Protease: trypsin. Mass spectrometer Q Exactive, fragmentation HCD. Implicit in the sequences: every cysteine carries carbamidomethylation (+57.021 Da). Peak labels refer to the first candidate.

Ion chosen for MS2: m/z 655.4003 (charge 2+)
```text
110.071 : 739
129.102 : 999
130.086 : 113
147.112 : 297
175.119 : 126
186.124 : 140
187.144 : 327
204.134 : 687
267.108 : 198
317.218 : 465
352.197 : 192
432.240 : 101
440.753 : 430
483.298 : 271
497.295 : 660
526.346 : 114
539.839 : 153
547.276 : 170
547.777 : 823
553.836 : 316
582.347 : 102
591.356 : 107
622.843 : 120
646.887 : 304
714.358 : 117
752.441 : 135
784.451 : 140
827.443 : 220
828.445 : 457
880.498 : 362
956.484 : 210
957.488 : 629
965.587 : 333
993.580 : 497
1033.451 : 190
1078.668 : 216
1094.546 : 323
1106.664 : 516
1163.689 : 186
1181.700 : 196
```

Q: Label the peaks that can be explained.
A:
y1	147.112
y2	204.134
y3	317.218
y7	784.451
y11	1181.700
y11²⁺	591.356
b5	526.346
b7	752.441
b8	880.498
b8²⁺	440.753
b9	993.580
b9²⁺	497.295
b10	1106.664
b10²⁺	553.836
b11	1163.689
b11²⁺	582.347
y1-H2O	129.102
y1-NH3	130.086
y2-H2O	186.124
b8-NH3²⁺	432.240
a9	965.587
a10	1078.668
precursor-NH3²⁺	646.887

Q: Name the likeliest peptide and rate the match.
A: {"KAGRIPEQILGK": "very high"}

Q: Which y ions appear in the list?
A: y1, y2, y3, y7 and y11.